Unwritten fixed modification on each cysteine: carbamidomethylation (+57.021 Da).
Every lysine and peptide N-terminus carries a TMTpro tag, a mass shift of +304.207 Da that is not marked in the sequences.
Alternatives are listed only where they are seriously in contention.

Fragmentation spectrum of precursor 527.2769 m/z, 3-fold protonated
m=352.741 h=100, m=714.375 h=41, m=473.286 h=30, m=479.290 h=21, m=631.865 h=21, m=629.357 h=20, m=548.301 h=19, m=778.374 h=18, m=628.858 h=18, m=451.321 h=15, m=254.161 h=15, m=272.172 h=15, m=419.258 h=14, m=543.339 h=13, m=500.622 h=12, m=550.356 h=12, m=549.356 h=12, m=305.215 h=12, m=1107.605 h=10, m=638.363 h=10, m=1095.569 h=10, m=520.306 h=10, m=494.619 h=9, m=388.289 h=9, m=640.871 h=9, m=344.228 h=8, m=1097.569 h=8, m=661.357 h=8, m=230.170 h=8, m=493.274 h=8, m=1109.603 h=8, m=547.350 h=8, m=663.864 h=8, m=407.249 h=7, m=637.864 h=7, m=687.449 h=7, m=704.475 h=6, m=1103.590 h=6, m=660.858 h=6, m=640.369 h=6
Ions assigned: 352.741 y3 2+ | 548.301 b2 | 778.374 b4-H3PO4 | 451.321 y1 | 419.258 b1 | 305.215 cleaved tag | 520.306 a2 | 494.619 parent-H3PO4 3+ | 344.228 y3-NH3 2+ | 1097.569 y6-CH4SO | 687.449 y3-NH3 | 704.475 y3
ID: NEM[Oxidation]T[Phospho]PRK
Confidence: strong
Other possibilities: n/a
Formula: C51[13C]14H113N14[15N]4O22PS
Calculated monoisotopic mass: 1578.8086 Da
Precursor mass error: +0.2 ppm
Explained intensity: 39%
From protein: Vacuole membrane protein 1, putative (PF3D7_1474600, Q8IK92)
Residues: 385-391
Protein's organism: Plasmodium falciparum
Observed mass: 1578.809 Da

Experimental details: organism=Plasmodium falciparum 3D7. The sample: strain: 3D7; material: schizonts; treatment: compound 2 for 2 h then washout for 15 min; extract: phosphopeptides (SMOAC TiO2 and Fe-NTA), high pH reversed-phase fraction; tmt mix: PKG-GFP control, pkg T695A and pkg T695E lines (rapamycin treated), 3 biological x 2 technical replicates; fraction: 4. Peptides were generated by digestion with trypsin. Instrument: Orbitrap Eclipse (fragmentation by HCD).